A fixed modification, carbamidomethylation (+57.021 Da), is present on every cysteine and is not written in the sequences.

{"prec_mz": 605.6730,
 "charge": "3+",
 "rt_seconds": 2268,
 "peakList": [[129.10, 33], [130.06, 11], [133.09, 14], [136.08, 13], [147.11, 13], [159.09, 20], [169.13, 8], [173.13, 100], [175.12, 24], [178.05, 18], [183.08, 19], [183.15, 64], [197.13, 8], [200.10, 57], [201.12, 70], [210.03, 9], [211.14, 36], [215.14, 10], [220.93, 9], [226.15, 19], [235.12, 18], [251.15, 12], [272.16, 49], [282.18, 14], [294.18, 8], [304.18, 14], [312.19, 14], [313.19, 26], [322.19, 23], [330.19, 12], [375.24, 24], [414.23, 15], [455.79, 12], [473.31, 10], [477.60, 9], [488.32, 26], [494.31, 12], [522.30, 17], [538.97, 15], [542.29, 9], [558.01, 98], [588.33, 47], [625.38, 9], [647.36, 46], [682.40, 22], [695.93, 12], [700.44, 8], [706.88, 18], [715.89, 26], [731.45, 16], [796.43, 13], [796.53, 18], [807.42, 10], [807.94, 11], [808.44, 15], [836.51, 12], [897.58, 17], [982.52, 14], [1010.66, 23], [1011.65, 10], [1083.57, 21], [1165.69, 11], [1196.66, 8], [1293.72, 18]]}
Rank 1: SIAIHPLTWNGHISLR, 99%
PTMs: none
Elemental formula: C83H131N25O21
Monoisotopic mass: 1813.9951 Da
Mass error: +1.1 ppm
Taxon: Dictyostelium discoideum
Measured neutral mass: 1813.997 Da
Assigned peaks: 173.13 [a2]; 201.12 [b2]; 183.15 [int(PL-CO)]; 272.16 [b3]; 647.36 [y11++]; 211.14 [int(PL)]; 715.89 [y12++]; 488.32 [y4]; 313.19 [y5++]; 375.24 [y3]; 175.12 [y1]; 322.19 [int(AIH)]; 682.40 [y6]; 1083.57 [y9]; 159.09 [imm. W]; 235.12 [int(HP)]; 1293.72 [y11]; 706.88 [y12-H2O++]; 522.30 [b5]; 538.97 [y14+++]; 808.44 [y14++ isotope]; 982.52 [y8]; 312.19 [int(PLT)]; 494.31 [a5]; 251.15 [int(IH)]; 807.94 [y14++]; 215.14 [int(LT)]; 542.29 [y9++]; 625.38 [y5]; 294.18 [int(PLT-H2O)]; 1196.66 [y10]; 197.13 [int(LT-H2O)]

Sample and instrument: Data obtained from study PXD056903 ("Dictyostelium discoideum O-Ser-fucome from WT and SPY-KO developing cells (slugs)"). The biological material was derived from Dictyostelium discoideum. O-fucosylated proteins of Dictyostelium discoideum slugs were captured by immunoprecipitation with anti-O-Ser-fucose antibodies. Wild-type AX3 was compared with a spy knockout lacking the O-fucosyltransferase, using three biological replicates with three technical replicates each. Experimental condition: strain: AX3; genotype: wild type; treatment: immunoprecipitation with anti-O-Ser-fucose antibody; extract: anti-FOS immunoprecipitate. enzyme=trypsin. Instrument: Q Exactive Plus; fragmentation: HCD.